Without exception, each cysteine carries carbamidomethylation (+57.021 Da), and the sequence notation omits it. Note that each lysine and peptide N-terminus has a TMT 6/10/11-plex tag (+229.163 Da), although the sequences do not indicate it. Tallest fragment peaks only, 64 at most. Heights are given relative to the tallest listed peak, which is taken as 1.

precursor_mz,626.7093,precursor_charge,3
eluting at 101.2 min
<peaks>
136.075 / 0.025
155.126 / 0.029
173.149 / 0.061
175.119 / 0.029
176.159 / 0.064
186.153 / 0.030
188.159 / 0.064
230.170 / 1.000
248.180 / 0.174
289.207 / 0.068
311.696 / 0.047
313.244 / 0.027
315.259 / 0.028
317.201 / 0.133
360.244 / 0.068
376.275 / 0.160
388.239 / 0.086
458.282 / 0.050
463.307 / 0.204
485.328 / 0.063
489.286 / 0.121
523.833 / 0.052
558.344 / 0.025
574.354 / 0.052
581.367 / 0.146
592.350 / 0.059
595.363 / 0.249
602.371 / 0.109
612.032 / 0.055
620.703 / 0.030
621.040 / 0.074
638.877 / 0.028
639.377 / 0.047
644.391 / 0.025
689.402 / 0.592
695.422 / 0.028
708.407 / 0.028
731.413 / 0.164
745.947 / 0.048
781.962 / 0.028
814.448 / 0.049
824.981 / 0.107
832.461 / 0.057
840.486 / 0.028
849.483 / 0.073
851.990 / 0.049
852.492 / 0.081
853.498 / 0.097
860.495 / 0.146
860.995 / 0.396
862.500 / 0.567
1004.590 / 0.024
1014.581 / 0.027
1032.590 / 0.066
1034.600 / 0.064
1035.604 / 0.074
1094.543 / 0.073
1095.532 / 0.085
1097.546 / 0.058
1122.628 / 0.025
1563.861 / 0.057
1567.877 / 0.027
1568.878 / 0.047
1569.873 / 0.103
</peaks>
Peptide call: SATLETKPESK
Estimated confidence: 99%
Alternative assignments: none
Modified residues: only the fixed ones
Elemental formula: C74[13C]12H147N16[15N]3O26
Calculated mass: 1877.1078 Da
Mass error: -0.9 ppm
Share of listed intensity explained: 51%
Cleavages seen: 10 of 10
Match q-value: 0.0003
Source protein: Interferon gamma receptor 1 (IFNGR1, P15260)
Location: 293-303
Residues whose order the peaks leave open: none
Identified fragments:
whole tag 230.170
a1 289.207
b1 317.201
a2 360.244
y1 376.275
b2 388.239
y2 463.307
b3 489.286
y5++ 523.833
y6++ 574.354
y3 592.350
b7++ 595.363
b4 602.371
parent-H2O+++ 620.703
parent-NH3+++ 621.040
y7++ 638.877
y4 689.402
y8++ 695.422
b9++ 708.407
b5 731.413
y9++ 745.947
b6-H2O 814.448
b6 832.461

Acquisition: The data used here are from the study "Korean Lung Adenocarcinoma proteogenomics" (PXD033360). This one is from Homo sapiens. Sample details: material: lung tissue; clinical group: never-smoker lung adenocarcinoma without EGFR or ALK alteration; extract: tryptic peptides, high-pH reversed-phase fraction, global proteome; fraction: 20. The digesting enzyme was trypsin. MS instrument: Q Exactive | fragmentation: HCD.